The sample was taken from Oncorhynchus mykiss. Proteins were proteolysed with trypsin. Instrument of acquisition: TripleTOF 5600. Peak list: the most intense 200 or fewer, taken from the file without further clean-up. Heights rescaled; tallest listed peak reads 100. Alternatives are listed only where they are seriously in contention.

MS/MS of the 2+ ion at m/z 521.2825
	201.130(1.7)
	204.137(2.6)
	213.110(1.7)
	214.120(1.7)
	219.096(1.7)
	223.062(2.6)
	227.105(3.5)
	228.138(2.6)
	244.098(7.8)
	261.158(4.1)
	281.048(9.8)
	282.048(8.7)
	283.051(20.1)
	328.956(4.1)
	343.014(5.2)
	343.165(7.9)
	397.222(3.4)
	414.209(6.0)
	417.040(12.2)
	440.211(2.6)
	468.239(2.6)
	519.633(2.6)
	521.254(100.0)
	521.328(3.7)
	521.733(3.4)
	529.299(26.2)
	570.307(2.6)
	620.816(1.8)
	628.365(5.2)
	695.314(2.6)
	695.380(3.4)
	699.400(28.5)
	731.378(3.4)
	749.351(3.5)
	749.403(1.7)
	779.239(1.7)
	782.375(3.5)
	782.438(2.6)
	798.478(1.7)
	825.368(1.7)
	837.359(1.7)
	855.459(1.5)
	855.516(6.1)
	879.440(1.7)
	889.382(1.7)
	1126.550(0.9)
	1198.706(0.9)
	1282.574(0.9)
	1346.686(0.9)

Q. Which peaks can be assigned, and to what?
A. 204.137 (y2 +GK) | 529.299 (y5 +PEV) | 628.365 (y6 +V) | 699.400 (y7 +A) | 798.478 (y8 +V) | 855.516 (y9 +G) | 244.098 (b3 +DAG) | 343.165 (b4 +V) | 414.209 (b5 +A) | 228.138 (internal AGV)

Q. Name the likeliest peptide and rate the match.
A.
* DAGVAVPEVGK	99%

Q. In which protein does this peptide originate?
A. Endoplasmic reticulum transmembrane protein (A0A8L0DLM9), residues 162 to 172; the same sequence is also encoded elsewhere (other genes: 1).

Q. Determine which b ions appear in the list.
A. b3, b4 and b5.

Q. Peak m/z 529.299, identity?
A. For m/z 529.299, the assignment is y5: the last 5 residues (PEVGK), charge 1+.